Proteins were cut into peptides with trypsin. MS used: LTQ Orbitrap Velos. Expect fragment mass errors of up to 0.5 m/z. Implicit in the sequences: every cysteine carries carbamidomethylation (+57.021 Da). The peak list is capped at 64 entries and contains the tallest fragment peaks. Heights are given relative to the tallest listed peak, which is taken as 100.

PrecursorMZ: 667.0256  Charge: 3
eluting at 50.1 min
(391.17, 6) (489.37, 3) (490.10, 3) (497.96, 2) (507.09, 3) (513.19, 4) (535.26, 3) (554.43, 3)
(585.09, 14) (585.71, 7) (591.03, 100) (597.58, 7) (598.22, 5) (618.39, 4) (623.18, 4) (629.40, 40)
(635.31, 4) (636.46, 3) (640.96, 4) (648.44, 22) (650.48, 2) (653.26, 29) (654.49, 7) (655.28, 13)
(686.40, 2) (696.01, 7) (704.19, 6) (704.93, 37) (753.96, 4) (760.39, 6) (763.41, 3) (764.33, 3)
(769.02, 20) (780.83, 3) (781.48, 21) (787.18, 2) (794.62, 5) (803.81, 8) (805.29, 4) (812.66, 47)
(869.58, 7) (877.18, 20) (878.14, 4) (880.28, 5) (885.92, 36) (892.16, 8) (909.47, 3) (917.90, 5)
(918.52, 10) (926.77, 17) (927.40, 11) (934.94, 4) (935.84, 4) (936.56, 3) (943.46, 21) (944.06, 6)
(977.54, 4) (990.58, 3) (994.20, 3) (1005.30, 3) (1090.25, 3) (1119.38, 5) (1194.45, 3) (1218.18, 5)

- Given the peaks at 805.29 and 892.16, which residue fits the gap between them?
  The residue mass of serine (S) is 87.03, which matches the gap of 86.87.

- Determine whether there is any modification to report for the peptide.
  Nope.

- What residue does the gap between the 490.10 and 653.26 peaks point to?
  The residue mass of tyrosine (Y) is 163.06, which matches the gap of 163.16.

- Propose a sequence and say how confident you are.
  IDFSKLTSLNVKYNNDK
Match confidence: 0.99

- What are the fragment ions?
  591.03 = b5 or y15+++, 812.66 = y14++ or b14++, 629.40 = y16+++, 704.93 = y12++, 885.92 = y15++, 653.26 = y5, 648.44 = y11++, 781.48 = y6, 943.46 = y16++, 877.18 = y15-H2O++ or y15-NH3++, 769.02 = y13++, 926.77 = b16++, 585.09 = y15-H2O+++, 892.16 = b8, 704.19 = b6, 1119.38 = b10, 880.28 = y7, 805.29 = b7, 994.20 = y8, 1005.30 = b9, 490.10 = y4, 1194.45 = y10

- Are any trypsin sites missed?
  After K5 and K12; 2 in total.